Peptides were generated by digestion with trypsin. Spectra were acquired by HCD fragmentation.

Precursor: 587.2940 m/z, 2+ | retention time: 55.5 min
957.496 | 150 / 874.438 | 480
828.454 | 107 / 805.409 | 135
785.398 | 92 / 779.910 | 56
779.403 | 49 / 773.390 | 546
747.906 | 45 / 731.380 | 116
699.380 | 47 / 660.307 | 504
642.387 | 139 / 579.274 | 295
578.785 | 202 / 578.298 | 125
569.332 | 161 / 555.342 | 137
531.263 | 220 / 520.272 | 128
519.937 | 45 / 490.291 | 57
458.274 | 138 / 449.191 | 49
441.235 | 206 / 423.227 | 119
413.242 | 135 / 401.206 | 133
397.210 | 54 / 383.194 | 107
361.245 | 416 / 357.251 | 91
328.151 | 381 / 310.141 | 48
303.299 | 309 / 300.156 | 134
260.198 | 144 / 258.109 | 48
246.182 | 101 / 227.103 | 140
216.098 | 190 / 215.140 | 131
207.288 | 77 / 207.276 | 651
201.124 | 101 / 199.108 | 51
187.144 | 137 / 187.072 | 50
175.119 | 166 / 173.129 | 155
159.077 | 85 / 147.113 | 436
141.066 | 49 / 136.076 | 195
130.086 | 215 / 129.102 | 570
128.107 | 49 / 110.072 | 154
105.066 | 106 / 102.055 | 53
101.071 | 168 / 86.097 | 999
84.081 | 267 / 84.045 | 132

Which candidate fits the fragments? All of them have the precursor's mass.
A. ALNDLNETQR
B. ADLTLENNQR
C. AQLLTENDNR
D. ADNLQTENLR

It's B: ADLTLENNQR. Matches (b and y ions) = 1 for A, 8 for B, 1 for C and 2 for D.

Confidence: near certain, 99%
Assigned peaks: [(84.05, "E-H2O immonium"), (86.10, "L/I immonium"), (101.07, "Q immonium"), (102.06, "E immonium"), (159.08, "a2"), (175.12, "y1"), (187.07, "b2"), (300.16, "b3"), (383.19, "b4-H2O"), (401.21, "b4"), (531.26, "y4"), (578.79, "precursor-NH3++"), (660.31, "y5"), (773.39, "y6"), (874.44, "y7")]